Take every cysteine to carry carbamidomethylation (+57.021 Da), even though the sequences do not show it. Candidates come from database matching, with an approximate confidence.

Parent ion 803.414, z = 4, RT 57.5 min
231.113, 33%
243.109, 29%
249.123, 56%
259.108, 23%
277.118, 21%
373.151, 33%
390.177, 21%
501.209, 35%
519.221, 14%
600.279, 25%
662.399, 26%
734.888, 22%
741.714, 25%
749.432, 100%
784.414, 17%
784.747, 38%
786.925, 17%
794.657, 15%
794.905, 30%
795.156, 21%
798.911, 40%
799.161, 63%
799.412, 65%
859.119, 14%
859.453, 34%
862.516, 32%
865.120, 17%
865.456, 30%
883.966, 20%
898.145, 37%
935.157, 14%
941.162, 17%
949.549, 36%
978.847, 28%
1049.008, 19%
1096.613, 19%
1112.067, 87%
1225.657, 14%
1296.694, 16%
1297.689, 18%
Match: EFNQVEIKPEMVGHYLAEFSISYRPVK
Est. probability: 0.99
Modified residues: none
Molecular formula: C148H224N36O42S
Calculated monoisotopic mass: 3209.6220 Da
Backbone bonds with an ion: 14 of 26
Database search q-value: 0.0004
Order not shown by the fragments: E1-F2, N3-Q4, E6-I7, P9-V12, G13-H14, Y15-L16, Y23-K27
Fragment ions:
m/z 243.109: internal-NQ
m/z 249.123: a(2)
m/z 259.108: b(2)-H2O
m/z 277.118: b(2)
m/z 373.151: b(3)-H2O
m/z 390.177: internal-FNQ
m/z 501.209: b(4)-H2O
m/z 519.221: b(4)
m/z 600.279: b(5)-H2O
m/z 662.399: y(5)
m/z 741.714: y(19)+++
m/z 749.432: y(6)
m/z 784.414: y(20)+++
m/z 784.747: y(20)+++ iso1
m/z 786.925: y(13)++
m/z 798.911: prec-H2O++++
m/z 799.161: prec-NH3++++
m/z 799.412: prec-NH3++++ iso1
m/z 862.516: y(7)
m/z 865.120: y(22)+++
m/z 865.456: y(22)+++ iso1
m/z 883.966: y(15)++
m/z 898.145: y(23)+++
m/z 949.549: y(8)
m/z 978.847: y(25)+++
m/z 1049.008: b(18)-H2O++
m/z 1096.613: y(9)
m/z 1112.067: y(19)++
m/z 1225.657: y(10)
m/z 1296.694: y(11)
m/z 1297.689: y(11) iso1

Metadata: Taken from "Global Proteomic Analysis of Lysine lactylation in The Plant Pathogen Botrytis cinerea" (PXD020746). Sample details: organism: Botrytis cinerea; strain: B05.10; material: mycelium; genotype: wild type; medium: YEPD; extract: anti-lactyllysine enriched tryptic peptides. The protein sample was treated with trypsin for digestion. The spectra come from Q Exactive HF, and fragmentation was by HCD.